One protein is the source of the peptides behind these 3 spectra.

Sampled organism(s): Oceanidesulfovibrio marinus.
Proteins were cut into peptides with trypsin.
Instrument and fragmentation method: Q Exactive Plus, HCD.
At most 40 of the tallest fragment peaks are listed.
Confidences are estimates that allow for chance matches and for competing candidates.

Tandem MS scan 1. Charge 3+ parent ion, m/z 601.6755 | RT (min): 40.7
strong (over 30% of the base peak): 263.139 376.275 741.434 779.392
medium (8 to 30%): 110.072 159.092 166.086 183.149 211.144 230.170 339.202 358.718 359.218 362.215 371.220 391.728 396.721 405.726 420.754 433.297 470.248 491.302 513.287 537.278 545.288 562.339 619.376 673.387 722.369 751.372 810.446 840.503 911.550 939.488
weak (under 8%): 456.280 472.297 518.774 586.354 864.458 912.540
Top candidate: (+229.16)-ELPTAVALGC(+57.02)ADK(+229.16) 0.99
Explained peaks: tag ion 230.170, y1 376.275, b2 472.297, y2 491.302, y3 562.339, y4 722.369, b5 741.434, y5 779.392, b6 840.503

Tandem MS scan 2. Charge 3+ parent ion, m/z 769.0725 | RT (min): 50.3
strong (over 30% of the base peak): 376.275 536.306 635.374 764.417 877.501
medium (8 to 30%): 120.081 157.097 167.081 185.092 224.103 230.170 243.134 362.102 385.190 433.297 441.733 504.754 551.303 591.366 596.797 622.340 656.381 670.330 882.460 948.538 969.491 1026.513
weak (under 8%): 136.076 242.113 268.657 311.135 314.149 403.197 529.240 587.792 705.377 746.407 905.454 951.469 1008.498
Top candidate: (+229.16)-SSFAM(+15.99)LSGPSFALEVC(+57.02)K(+229.16) 0.99
Explained peaks: Imm-F 120.081, internal PS-CO 157.097, internal PS-H2O 167.081, internal PS 185.092, internal SGP-H2O 224.103, tag ion 230.170, internal SGP 242.113, internal LE 243.134, y2²⁺ 268.657, y1 376.275, internal PSFA 403.197, y2 536.306, b3 551.303, b4 622.340, y3 635.374, b5-CH4SO 705.377, y4-H2O 746.407, y4 764.417, y5 877.501, b6 882.460, y6 948.538, b7 969.491, b8-H2O 1008.498, b8 1026.513

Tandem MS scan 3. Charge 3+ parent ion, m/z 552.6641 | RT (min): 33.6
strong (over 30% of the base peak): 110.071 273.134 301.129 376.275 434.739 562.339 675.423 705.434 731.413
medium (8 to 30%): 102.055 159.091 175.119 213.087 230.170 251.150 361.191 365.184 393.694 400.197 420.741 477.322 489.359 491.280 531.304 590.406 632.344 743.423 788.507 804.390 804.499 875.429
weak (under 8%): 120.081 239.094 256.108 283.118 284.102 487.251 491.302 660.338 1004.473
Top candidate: (+229.16)-TTEAVHLLADK(+229.16) 0.99
Explained peaks: Imm-E 102.055, Imm-H 110.071, tag ion 230.170, internal HL 251.150, y1 376.275, b6²⁺ 434.739, b7²⁺ 491.280, y2 491.302, y3 562.339, b4 632.344, y4 675.423, b5 731.413, y5 788.507

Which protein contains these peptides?
Glycerol-3-phosphate dehydrogenase [NAD(P)+] (gpsA, A0ABX6NHU0).

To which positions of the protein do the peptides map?
SSFAMLSGPSFALEVCK (128-144), ELPTAVALGCADK (145-157), TTEAVHLLADK (284-294).

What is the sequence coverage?
41 of 330 residues; coverage 12%.